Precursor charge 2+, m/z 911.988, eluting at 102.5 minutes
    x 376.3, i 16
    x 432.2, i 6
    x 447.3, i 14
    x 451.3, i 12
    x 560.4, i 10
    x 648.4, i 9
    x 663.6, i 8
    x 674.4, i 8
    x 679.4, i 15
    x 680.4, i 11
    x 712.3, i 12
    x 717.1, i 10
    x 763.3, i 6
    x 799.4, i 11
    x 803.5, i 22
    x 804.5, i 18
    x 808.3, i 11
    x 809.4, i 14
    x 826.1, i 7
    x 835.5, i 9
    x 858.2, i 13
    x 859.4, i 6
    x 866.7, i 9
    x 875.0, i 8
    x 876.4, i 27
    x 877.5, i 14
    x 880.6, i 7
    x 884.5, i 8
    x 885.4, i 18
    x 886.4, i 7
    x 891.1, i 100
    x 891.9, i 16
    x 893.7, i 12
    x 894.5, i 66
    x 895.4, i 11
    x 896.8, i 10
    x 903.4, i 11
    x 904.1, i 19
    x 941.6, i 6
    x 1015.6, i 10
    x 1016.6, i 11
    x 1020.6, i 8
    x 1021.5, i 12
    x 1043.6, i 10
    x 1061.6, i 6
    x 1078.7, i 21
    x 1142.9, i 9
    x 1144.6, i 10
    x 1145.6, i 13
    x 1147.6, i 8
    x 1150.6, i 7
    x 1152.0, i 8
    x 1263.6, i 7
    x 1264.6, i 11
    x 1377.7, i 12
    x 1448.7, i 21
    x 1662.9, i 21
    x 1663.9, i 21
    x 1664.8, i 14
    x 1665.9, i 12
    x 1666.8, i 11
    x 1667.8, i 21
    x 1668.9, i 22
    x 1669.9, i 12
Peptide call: [TMTpro]-AALNELVEC[Carbamidomethyl]VGSTR, 90%
Modifications: a TMTpro tag on the N-terminus and carbamidomethylation on C9
Theoretical neutral mass: 1821.9579 Da
Share of listed intensity explained: 14%
Bonds covered: 7 of 13
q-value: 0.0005
From protein: Serine/threonine-protein phosphatase 2A 56 kDa regulatory subunit beta isoform (Ppp2r5b, Q80W83)
Location: 105-118
Protein's organism: Rattus norvegicus
Measured neutral mass: 1821.961 Da
Assigned peaks:
y6: 679.4
y7: 808.3
y9: 1020.6
y11: 1263.6
b1: 376.3
b2: 447.3
b3: 560.4
b4: 674.4
b5: 803.5
b7: 1015.6
b8: 1144.6

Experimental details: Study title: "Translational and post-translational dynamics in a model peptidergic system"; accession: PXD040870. The sample was prepared from Rattus norvegicus. Sample details: strain: Sprague Dawley; material: supraoptic nucleus (neuronal cell bodies); group: treatments mixed within TMT plex: control and 48 h water deprivation; fraction: 12. Proteolysis: trypsin. Data were collected with CID fragmentation on Orbitrap Fusion Lumos. Low-resolution MS/MS; allow 0.5 m/z on fragment masses.